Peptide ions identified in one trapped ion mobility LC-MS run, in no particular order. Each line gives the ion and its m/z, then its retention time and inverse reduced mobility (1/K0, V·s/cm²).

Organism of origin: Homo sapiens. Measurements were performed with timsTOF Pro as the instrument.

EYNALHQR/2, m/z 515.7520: 13.3 min, 1/K0 0.850
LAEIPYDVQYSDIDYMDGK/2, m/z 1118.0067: 78.0 min, 1/K0 1.242
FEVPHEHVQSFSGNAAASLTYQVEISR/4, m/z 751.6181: 66.2 min, 1/K0 1.077
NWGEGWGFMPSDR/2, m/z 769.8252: 73.3 min, 1/K0 1.020
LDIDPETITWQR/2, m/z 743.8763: 70.3 min, 1/K0 1.022
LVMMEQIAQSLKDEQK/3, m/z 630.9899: 67.9 min, 1/K0 0.878
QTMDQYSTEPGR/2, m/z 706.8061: 28.0 min, 1/K0 0.963
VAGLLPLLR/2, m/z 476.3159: 74.4 min, 1/K0 0.839
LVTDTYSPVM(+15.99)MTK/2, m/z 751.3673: 50.6 min, 1/K0 1.015
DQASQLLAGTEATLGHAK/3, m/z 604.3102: 62.3 min, 1/K0 0.920
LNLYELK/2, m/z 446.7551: 52.1 min, 1/K0 0.826
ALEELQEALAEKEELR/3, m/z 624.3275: 64.5 min, 1/K0 0.930
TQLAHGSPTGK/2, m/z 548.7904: 4.4 min, 1/K0 0.882
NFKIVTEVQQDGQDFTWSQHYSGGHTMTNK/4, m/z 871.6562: 60.5 min, 1/K0 1.040
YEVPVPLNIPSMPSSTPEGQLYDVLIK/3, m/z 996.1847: 104.5 min, 1/K0 1.032
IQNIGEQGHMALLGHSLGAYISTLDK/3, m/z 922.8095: 77.5 min, 1/K0 1.077
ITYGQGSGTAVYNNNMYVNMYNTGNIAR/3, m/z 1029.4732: 68.7 min, 1/K0 1.080
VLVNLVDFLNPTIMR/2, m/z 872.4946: 105.1 min, 1/K0 1.103
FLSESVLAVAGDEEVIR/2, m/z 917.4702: 80.6 min, 1/K0 1.140
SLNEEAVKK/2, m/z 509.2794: 12.7 min, 1/K0 0.831
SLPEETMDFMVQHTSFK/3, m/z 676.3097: 76.6 min, 1/K0 0.919
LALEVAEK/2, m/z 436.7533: 38.6 min, 1/K0 0.780
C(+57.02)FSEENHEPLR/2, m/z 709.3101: 27.3 min, 1/K0 0.972
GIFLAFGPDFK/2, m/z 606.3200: 85.9 min, 1/K0 0.935
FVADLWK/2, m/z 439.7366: 58.5 min, 1/K0 0.761
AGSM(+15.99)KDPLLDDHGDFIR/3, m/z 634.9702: 48.1 min, 1/K0 0.897
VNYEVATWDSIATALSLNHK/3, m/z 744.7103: 93.0 min, 1/K0 0.990
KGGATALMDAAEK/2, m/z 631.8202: 30.3 min, 1/K0 0.933
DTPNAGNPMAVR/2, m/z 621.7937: 35.0 min, 1/K0 0.895
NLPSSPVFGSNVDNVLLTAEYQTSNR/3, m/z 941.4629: 88.6 min, 1/K0 1.094
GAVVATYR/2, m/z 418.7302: 23.1 min, 1/K0 0.785
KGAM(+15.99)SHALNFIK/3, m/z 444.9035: 26.5 min, 1/K0 0.812
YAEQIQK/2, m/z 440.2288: 18.2 min, 1/K0 0.783
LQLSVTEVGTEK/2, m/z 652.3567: 50.2 min, 1/K0 0.960
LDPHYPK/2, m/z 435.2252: 20.5 min, 1/K0 0.812
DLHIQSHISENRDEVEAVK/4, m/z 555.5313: 38.5 min, 1/K0 0.887
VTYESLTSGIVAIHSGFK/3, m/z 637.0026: 70.8 min, 1/K0 0.948
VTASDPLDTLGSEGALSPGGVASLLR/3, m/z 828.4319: 98.5 min, 1/K0 1.087
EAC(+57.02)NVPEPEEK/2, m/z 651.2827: 25.9 min, 1/K0 0.910
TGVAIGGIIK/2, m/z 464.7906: 50.9 min, 1/K0 0.819
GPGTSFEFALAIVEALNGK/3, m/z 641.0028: 109.6 min, 1/K0 0.921
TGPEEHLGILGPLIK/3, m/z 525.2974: 68.5 min, 1/K0 0.817
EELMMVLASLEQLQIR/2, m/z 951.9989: 107.3 min, 1/K0 1.147
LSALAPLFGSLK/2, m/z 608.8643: 82.8 min, 1/K0 0.917
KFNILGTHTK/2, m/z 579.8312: 25.5 min, 1/K0 0.910
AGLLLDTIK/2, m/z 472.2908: 57.0 min, 1/K0 0.849
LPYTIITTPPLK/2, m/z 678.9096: 72.1 min, 1/K0 1.027
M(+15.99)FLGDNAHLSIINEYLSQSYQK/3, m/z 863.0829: 81.4 min, 1/K0 0.985
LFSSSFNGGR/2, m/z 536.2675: 19.3 min, 1/K0 0.845
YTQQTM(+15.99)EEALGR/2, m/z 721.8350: 27.3 min, 1/K0 0.990
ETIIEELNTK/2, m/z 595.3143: 54.0 min, 1/K0 0.917
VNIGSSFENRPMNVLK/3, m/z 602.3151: 55.0 min, 1/K0 0.871
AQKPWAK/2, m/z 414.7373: 1.0 min, 1/K0 0.795
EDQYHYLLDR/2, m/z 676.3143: 44.2 min, 1/K0 0.967
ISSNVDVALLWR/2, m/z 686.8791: 75.6 min, 1/K0 0.973
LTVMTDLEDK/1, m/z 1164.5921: 74.5 min, 1/K0 1.313
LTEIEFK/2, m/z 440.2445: 64.4 min, 1/K0 0.792
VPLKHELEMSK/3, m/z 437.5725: 26.3 min, 1/K0 0.764
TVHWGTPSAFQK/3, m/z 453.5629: 40.2 min, 1/K0 0.768
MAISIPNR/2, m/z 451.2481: 43.7 min, 1/K0 0.788
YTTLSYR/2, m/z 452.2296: 30.1 min, 1/K0 0.796
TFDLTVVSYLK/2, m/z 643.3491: 81.7 min, 1/K0 0.965
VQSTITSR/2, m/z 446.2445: 14.4 min, 1/K0 0.796
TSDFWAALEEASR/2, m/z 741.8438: 80.1 min, 1/K0 0.993
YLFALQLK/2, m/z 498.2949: 72.5 min, 1/K0 0.859
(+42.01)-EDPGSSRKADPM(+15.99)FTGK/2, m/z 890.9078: 34.0 min, 1/K0 1.077
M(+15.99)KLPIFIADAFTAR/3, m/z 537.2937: 77.6 min, 1/K0 0.870
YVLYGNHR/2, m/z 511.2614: 22.3 min, 1/K0 0.855
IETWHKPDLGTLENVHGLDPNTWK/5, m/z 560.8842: 68.6 min, 1/K0 0.892
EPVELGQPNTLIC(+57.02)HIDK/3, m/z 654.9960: 60.2 min, 1/K0 0.824